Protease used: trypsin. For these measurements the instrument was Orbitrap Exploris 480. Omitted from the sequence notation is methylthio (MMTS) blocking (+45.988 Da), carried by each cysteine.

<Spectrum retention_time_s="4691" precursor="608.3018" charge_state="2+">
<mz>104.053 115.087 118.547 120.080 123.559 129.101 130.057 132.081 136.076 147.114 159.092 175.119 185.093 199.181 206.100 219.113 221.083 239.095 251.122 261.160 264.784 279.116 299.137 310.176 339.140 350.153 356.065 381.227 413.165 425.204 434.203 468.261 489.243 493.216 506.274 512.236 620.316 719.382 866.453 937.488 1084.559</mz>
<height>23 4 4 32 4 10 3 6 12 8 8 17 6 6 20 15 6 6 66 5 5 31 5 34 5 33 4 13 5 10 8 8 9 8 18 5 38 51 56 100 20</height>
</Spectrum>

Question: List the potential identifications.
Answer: MFAFVNPFSR
Match confidence: confident

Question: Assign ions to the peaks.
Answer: 104.053 Imm-M, 120.080 Imm-F, 175.119 y1, 219.113 FA internal, 251.122 a2, 279.116 b2, 350.153 b3, 489.243 y4-NH3, 506.274 y4, 620.316 y5, 719.382 y6, 866.453 y7, 937.488 y8, 1084.559 y9